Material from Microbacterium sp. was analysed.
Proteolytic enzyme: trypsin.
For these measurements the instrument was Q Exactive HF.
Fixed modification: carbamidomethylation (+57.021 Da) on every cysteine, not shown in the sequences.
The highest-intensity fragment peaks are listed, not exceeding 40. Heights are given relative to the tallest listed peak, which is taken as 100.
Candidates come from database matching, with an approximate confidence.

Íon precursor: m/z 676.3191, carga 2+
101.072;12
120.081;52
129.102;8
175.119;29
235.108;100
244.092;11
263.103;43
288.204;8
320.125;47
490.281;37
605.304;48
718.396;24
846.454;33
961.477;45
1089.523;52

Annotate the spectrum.
235.108,a2
120.081,imm F
605.304,y5
320.125,b3
961.477,y8
263.103,b2
490.281,y4
846.454,y7
175.119,y1
718.396,y6
101.072,imm Q
244.092,DQ internal
288.204,y2

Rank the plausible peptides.
DFGADQLDAMLR - 99%

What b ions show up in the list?
b2 and b3.

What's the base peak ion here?
The peak at m/z 235.108 belongs to a2, i.e. the first 2 residues (DF), charge 1+, minus CO.